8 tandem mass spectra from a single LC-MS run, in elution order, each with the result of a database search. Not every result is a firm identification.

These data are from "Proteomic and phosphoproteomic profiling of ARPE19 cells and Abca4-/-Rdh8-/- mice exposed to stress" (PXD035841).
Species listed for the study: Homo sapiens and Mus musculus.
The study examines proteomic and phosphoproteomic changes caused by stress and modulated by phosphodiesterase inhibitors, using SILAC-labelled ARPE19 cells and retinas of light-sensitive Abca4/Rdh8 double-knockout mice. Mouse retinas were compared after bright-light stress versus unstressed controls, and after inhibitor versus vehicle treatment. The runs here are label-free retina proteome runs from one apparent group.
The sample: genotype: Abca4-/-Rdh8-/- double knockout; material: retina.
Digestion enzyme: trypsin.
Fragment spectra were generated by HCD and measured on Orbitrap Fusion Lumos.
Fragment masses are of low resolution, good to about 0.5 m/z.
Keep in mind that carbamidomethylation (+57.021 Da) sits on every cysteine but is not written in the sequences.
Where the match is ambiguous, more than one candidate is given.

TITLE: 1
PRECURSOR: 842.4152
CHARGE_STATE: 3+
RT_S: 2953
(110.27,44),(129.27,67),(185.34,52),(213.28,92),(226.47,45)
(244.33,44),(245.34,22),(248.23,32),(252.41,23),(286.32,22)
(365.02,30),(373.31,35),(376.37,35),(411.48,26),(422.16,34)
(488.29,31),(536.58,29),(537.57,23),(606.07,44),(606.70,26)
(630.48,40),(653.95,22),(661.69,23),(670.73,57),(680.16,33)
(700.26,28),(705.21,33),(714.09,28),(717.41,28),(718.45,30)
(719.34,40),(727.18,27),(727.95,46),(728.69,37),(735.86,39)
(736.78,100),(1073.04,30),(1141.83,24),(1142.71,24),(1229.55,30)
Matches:
* DKEDLVCSAALHNPQESPATLTK isolated at M+1 (favoured, 65%)
Matched peaks: 110.27: Imm-H | 129.27: y1-H2O | 244.33: b2 | 248.23: y2 | 373.31: b3 | 488.29: b4 | 536.58: y10²⁺ | 630.48: y6 | 661.69: b12-H2O²⁺ or y12²⁺ | 670.73: b12²⁺ | 680.16: y19³⁺ | 717.41: y7 | 727.18: b13²⁺

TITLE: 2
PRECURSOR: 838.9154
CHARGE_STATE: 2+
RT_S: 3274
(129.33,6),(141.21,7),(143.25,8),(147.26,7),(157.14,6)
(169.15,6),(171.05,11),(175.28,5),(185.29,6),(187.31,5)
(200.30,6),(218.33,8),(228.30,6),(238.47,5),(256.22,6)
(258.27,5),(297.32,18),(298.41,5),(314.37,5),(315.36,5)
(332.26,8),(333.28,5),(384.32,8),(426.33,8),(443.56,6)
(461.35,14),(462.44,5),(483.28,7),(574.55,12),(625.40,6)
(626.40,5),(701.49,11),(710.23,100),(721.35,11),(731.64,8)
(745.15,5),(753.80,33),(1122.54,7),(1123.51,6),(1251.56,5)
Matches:
* GLSPAQADSQ(deam)FLENAK (uncertain, 50%)
* GLSPAQ(deam)ADSQFLENAK (outside chance, 35%)
* GLSPAQADSQFLENAK isolated at M+1 (outside chance, 10%)
Matched peaks (first sequence): 143.25: a2 | 147.26: y1 | 171.05: b2 | 200.30: y2-H2O | 218.33: y2 | 258.27: b3 | 314.37: y3-H2O | 315.36: y3-NH3 | 332.26: y3 | 426.33: b5 | 461.35: y4 | 462.44: y4 isotope | 574.55: y5 | 625.40: b7 | 701.49: y13-H2O²⁺ | 710.23: y13²⁺ | 721.35: y6 | 753.80: y14²⁺ | 1251.56: y11

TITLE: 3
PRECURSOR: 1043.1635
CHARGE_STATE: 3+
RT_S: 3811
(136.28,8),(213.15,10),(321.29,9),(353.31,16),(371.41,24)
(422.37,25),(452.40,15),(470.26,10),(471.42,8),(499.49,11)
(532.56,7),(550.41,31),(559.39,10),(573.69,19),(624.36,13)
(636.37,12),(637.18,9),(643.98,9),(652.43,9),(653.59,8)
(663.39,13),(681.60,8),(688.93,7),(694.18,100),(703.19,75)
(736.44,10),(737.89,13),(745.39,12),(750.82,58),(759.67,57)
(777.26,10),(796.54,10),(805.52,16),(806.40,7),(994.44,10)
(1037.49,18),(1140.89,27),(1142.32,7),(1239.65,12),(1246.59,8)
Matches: no reliable match

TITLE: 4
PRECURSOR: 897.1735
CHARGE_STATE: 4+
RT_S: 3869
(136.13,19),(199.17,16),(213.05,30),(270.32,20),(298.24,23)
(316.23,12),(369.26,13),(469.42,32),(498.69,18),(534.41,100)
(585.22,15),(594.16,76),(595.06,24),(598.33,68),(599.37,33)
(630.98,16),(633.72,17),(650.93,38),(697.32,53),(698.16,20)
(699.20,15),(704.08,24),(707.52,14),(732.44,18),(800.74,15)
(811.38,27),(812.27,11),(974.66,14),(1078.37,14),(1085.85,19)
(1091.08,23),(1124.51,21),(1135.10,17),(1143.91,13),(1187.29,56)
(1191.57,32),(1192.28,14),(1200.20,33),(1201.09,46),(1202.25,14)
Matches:
* ESVLQFHPQANIEAHHDSIMNPDYNVEFFR isolated at M+1 (favoured, 75%)
* ESVLQFHPQANIEAHHDSIMNPDYN(deam)VEFFR (outside chance, 5%)
Matched peaks (first sequence): 136.13: Imm-Y | 199.17: b2-H2O | 298.24: b3-H2O | 316.23: b3 | 469.42: y3 | 594.16: y9²⁺ | 598.33: y4 | 599.37: y4 isotope | 650.93: y10²⁺ | 697.32: y5 | 698.16: y5 isotope | 800.74: b21³⁺ | 811.38: y6 | 812.27: y6 isotope | 974.66: y7 | 1200.20: b21²⁺

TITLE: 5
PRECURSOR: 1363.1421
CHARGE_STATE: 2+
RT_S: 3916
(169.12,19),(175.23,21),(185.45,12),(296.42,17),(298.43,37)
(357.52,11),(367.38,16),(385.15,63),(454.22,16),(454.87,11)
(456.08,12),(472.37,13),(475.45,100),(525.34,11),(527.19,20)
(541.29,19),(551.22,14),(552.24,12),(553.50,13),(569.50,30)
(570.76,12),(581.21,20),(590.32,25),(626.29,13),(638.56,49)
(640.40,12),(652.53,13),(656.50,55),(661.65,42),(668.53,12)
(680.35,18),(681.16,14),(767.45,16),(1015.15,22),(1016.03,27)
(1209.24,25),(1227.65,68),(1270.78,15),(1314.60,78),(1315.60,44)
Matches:
* ALSPAESPVVAWSDPTTPQEADGQDR isolated at M+1 (probable, 85%)
Matched peaks: 175.23: y1 | 185.45: b2 | 475.45: y4 | 541.29: a6 | 551.22: b6-H2O | 569.50: b6 | 590.32: y5 | 638.56: b7-H2O | 656.50: b7 | 661.65: y6 | 1270.78: y24²⁺ | 1314.60: y12 | 1315.60: y12 isotope

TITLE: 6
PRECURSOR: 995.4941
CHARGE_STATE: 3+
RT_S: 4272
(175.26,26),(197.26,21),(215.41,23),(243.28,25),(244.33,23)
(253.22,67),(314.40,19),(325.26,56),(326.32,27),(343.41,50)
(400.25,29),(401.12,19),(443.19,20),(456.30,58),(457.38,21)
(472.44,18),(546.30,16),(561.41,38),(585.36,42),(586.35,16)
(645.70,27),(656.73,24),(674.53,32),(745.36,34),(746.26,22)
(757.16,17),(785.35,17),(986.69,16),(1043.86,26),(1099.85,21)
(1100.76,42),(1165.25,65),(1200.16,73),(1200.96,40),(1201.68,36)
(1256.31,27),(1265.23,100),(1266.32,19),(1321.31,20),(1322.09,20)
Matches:
* LTQLEAELTAVQDENFN(deam)ANHALSGLER (outside chance, 25%)
* LTQLEAELTAVQDEN(deam)FNANHALSGLER (outside chance, 20%)
* LTQLEAELTAVQDENFNAN(deam)HALSGLER (outside chance, 20%)
* LTQLEAELTAVQ(deam)DENFNANHALSGLER (outside chance, 15%)
These differ only in where the modification sits.
Matched peaks (first sequence): 175.26: y1 | 197.26: b2-H2O | 215.41: b2 | 325.26: b3-H2O | 343.41: b3 | 400.25: y3-NH3 | 456.30: b4 | 457.38: b4 isotope | 561.41: y5 | 585.36: b5 | 586.35: b5 isotope | 674.53: y6 | 745.36: y7 | 785.35: b7 | 1100.76: y20²⁺ | 1165.25: y21²⁺ | 1256.31: b23²⁺ or y23-H2O²⁺ | 1265.23: y23²⁺

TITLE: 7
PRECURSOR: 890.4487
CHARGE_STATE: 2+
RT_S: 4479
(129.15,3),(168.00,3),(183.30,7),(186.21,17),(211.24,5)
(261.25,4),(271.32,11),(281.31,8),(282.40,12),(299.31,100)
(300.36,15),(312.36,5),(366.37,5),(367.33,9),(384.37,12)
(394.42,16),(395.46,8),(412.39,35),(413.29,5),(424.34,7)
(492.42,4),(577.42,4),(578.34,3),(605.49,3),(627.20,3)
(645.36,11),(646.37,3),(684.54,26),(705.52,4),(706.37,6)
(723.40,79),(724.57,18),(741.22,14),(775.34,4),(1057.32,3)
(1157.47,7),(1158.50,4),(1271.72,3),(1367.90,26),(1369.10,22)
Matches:
* QGLLPLTFADPSDYNK isolated at M+1 (favoured, 65%)
Matched peaks: 129.15: y1-H2O | 186.21: b2 | 261.25: y2 | 271.32: a3 | 281.31: b3-H2O | 282.40: b3-NH3 | 299.31: b3 | 384.37: a4 | 394.42: b4-H2O | 412.39: b4 | 413.29: b4 isotope | 424.34: y3 | 492.42: b5-NH3 | 605.49: b6-NH3 | 684.54: y12²⁺ | 723.40: y6 | 724.57: y6 isotope | 741.22: y13²⁺ | 1367.90: y12 | 1369.10: y12 isotope

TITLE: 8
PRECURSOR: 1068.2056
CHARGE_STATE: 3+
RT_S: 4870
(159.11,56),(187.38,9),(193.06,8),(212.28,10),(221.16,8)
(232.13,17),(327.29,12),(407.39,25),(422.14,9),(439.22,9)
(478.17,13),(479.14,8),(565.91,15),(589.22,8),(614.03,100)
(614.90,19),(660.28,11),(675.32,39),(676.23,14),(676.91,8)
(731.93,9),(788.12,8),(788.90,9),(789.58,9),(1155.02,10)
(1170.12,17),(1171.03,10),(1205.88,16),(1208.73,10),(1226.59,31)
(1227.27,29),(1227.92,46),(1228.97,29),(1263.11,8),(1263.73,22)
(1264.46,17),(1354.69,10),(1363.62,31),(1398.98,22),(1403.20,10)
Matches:
* GYWASLDASTQTTHELTIPNN(deam)LIGCIIGR (outside chance, 30%)
* GYWASLDASTQ(deam)TTHELTIPNNLIGCIIGR (outside chance, 25%)
* GYWASLDASTQTTHELTIPN(deam)NLIGCIIGR (outside chance, 20%)
These differ only in where the modification sits.
Matched peaks (first sequence): 159.11: Imm-W | 193.06: a2 | 221.16: b2 | 232.13: y2 | 327.29: y3-H2O | 407.39: b3 | 478.17: b4 | 565.91: y10²⁺ | 660.28: b6-H2O | 675.32: y6 | 676.23: y6 isotope | 788.12: y7 | 1170.12: y21²⁺ | 1205.88: y22²⁺ | 1227.92: y11 | 1228.97: y11 isotope | 1263.11: y23²⁺ | 1264.46: b23²⁺ or b12-NH3 | 1363.62: y25²⁺ | 1398.98: y26²⁺